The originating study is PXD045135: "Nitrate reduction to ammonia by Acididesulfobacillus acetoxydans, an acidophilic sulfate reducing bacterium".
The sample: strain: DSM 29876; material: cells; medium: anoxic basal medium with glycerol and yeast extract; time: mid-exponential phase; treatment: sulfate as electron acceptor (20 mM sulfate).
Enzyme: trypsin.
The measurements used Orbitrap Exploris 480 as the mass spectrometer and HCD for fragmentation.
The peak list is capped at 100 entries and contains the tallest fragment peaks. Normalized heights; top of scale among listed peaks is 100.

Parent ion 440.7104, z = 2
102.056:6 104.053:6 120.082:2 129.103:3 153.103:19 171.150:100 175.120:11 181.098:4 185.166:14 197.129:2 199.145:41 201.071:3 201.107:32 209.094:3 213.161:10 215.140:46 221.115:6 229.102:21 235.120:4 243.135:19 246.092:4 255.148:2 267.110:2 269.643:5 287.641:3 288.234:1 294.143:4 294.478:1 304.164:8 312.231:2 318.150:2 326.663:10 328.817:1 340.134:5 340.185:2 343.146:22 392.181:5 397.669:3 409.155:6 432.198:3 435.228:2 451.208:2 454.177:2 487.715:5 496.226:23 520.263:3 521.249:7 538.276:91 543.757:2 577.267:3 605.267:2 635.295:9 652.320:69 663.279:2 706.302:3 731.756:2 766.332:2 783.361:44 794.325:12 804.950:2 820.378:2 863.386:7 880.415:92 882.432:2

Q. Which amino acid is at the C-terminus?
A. R, arginine.

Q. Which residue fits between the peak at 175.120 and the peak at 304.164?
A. The residue mass of glutamate (E) is 129.043, which matches the gap of 129.044.

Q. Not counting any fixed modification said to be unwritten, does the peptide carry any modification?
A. No modifications to list.

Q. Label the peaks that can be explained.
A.
* 102.056 = imm. E
* 104.053 = imm. M
* 175.120 = y1
* 201.107 = a2
* 229.102 = b2
* 235.120 = PH internal
* 246.092 = MN internal
* 267.110 = HE internal
* 269.643 = y4^2
* 304.164 = y2
* 318.150 = y5-NH3^2
* 326.663 = y5^2
* 343.146 = b3
* 392.181 = y6^2
* 432.198 = parent-NH3^2
* 520.263 = y4-H2O
* 521.249 = y4-NH3
* 538.276 = y4
* 635.295 = y5-NH3
* 652.320 = y5
* 706.302 = b6
* 766.332 = y6-NH3
* 783.361 = y6
* 880.415 = parent

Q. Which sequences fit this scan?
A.
  PMNPHER | 0.98

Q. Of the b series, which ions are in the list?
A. b2, b3 and b6.

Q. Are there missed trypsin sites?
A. None were missed.